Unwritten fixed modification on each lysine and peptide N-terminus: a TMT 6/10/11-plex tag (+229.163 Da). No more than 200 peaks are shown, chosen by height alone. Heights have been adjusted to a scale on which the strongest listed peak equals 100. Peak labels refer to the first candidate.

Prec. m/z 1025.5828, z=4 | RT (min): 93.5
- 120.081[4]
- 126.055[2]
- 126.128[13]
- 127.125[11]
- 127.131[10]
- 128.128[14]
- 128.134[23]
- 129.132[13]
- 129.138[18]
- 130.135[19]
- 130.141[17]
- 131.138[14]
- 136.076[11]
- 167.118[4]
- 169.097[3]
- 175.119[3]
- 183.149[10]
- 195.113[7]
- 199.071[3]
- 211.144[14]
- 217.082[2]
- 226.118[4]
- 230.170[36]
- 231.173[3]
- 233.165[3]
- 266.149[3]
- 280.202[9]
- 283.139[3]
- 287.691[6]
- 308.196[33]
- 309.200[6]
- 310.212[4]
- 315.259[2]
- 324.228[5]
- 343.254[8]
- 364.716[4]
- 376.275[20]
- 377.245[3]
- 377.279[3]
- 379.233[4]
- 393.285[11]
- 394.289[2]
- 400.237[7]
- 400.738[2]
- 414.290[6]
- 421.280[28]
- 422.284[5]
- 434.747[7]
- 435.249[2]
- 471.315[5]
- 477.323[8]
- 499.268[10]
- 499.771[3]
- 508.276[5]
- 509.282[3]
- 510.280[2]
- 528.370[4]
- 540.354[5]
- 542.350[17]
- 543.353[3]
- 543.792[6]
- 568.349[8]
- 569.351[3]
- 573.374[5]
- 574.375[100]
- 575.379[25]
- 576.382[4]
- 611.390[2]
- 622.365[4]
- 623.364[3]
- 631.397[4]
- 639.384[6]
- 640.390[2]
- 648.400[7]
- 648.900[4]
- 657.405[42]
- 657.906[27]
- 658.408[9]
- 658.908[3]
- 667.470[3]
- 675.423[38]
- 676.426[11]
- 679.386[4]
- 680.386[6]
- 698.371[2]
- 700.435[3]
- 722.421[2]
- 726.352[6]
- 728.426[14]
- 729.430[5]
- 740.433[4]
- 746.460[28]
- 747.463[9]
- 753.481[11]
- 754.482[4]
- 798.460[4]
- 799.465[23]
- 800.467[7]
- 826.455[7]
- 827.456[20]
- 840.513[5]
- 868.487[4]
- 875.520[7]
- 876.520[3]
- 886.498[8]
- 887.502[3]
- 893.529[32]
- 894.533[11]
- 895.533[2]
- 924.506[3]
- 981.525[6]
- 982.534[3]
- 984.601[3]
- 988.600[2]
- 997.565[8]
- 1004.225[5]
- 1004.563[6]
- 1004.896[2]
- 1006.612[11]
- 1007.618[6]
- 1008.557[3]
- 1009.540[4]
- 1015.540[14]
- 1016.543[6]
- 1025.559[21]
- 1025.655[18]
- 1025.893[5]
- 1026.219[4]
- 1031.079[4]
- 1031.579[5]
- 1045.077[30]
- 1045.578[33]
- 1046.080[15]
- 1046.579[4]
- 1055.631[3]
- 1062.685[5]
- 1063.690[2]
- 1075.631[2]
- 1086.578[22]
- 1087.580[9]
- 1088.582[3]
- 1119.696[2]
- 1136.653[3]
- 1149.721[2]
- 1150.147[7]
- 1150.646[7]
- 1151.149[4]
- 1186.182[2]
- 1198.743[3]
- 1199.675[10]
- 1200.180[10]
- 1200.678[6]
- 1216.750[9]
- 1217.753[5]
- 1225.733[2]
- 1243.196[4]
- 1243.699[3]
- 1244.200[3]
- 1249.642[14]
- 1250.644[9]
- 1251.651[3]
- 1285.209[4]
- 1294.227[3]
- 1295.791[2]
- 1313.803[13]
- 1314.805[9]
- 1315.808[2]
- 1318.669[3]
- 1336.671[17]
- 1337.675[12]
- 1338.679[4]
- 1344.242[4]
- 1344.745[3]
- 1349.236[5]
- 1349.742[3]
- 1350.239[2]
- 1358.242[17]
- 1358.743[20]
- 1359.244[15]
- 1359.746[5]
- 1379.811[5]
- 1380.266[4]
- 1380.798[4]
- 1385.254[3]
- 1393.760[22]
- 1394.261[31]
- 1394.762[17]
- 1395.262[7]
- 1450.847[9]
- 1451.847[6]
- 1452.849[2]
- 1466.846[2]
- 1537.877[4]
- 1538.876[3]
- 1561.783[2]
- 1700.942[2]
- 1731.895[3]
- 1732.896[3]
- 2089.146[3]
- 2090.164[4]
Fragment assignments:
Imm-F	120.081
tag reporter	126.128
tag reporter	127.125
tag reporter	127.131
tag reporter	128.128
tag reporter	128.134
tag reporter	129.132
tag reporter	129.138
tag reporter	130.135
tag reporter	130.141
tag reporter	131.138
Imm-Y	136.076
internal PP-CO	167.118
internal AP	169.097
internal PL-CO	183.149
internal PP	195.113
internal SE-H2O	199.071
internal PL	211.144
internal SE	217.082
internal PQ	226.118
intact tag	230.170
intact tag iso1	231.173
internal APP	266.149
internal PQG	283.139
y3²⁺	287.691
internal PPI	308.196
internal PPI iso1	309.200
internal PLV	310.212
a1	315.259
internal PII	324.228
b1	343.254
y1	376.275
y1 iso1	377.279
internal APPI	379.233
b2	414.290
internal PPII	421.280
internal PPII iso1	422.284
b3	471.315
y2	477.323
internal GLK	528.370
b4	542.350
b4 iso1	543.353
internal PPIIF	568.349
internal PPIIF iso1	569.351
y3	574.375
y3 iso1	575.379
y3 iso2	576.382
internal PPIIFA	639.384
internal PPIIFA iso1	640.390
y10-H2O²⁺	648.400
y10-H2O²⁺ iso1	648.900
y10²⁺	657.405
y10²⁺ iso1	657.906
y10²⁺ iso2	658.408
y10²⁺ iso3	658.908
internal KPLV	667.470
y4	675.423
y4 iso1	676.426
a5	700.435
b5	728.426
b5 iso1	729.430
y5	746.460
y5 iso1	747.463
internal PQGLK	753.481
internal PQGLK iso1	754.482
b6	799.465
b6 iso1	800.467
b7-H2O	868.487
y6-H2O	875.520
y6-H2O iso1	876.520
b7	886.498
b7 iso1	887.502
y6	893.529
y6 iso1	894.533
y6 iso2	895.533
y7-H2O	988.600
y7	1006.612
y7 iso1	1007.618
b8	1015.540
b8 iso1	1016.543
b16²⁺	1045.077
b16²⁺ iso1	1045.578
b16²⁺ iso2	1046.080
b16²⁺ iso3	1046.579
b9	1086.578
b9 iso1	1087.580
b9 iso2	1088.582
y8	1119.696
b18²⁺	1150.147
b18²⁺ iso1	1150.646
b18²⁺ iso2	1151.149
y9-H2O	1198.743
b19²⁺	1199.675
b19²⁺ iso1	1200.180
b19²⁺ iso2	1200.678
y9	1216.750
y9 iso1	1217.753
b20²⁺	1243.196
b20²⁺ iso1	1243.699
b20²⁺ iso2	1244.200
b10	1249.642
b10 iso1	1250.644
b10 iso2	1251.651
b21-NH3²⁺	1285.209
y10-H2O	1295.791
y10	1313.803
y10 iso1	1314.805
y10 iso2	1315.808
b11-H2O	1318.669
b11	1336.671
b11 iso1	1337.675
b11 iso2	1338.679
b22-H2O²⁺	1349.236
b22-H2O²⁺ iso1	1349.742
b22-H2O²⁺ iso2	1350.239
b22²⁺	1358.242
b22²⁺ iso1	1358.743
b22²⁺ iso2	1359.244
b22²⁺ iso3	1359.746
b23-NH3²⁺	1385.254
b23²⁺	1393.760
b23²⁺ iso1	1394.261
b23²⁺ iso2	1394.762
b23²⁺ iso3	1395.262
b13	1561.783
b15	1731.895
b15 iso1	1732.896
b16	2089.146
b16 iso1	2090.164
Best candidate: LAGAWASEAYSPQGLKPLVSTEAPPIIFATPTK
Certainty: 99%
Elemental formula: C183[13C]12H307N40[15N]3O52 | Share of listed intensity explained: 80% | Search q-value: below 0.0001 | Protein match: Cytochrome c oxidase subunit 7A2-like, mitochondrial (K9K1Y7) | Species: Equus caballus

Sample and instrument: The biological source of the sample is Equus caballus. Conditions of this sample: strain: Warmblood; material: gluteus medius muscle; mixed groups: myofibrillar myopathy and control horses in one TMT10 set; extract: RIPA buffer protein extract, tryptic peptides. For digestion, trypsin was used. For these measurements the instrument was Q Exactive HF.